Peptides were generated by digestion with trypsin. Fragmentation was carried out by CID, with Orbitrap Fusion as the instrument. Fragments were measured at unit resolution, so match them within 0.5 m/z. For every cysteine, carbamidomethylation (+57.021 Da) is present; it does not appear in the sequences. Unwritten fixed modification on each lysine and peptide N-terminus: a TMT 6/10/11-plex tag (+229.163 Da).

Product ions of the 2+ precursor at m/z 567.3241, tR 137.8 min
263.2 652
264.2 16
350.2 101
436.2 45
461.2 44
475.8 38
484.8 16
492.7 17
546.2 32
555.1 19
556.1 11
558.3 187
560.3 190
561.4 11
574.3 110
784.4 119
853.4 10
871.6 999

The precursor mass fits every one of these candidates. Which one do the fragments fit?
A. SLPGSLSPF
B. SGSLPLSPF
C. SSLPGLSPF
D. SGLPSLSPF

B
Number of matched b and y ions: 4 for A, 7 for B, 4 for C and 4 for D.

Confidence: almost certain, 99%
Interpreted peaks: [(263.2, "y2+"), (350.2, "y3+"), (560.3, "y5+"), (461.2, "b3+"), (574.3, "b4+"), (784.4, "b6+"), (871.6, "b7+"), (546.2, "a4+"), (558.3, "precursor-H2O++"), (561.4, "y5+ M+1")]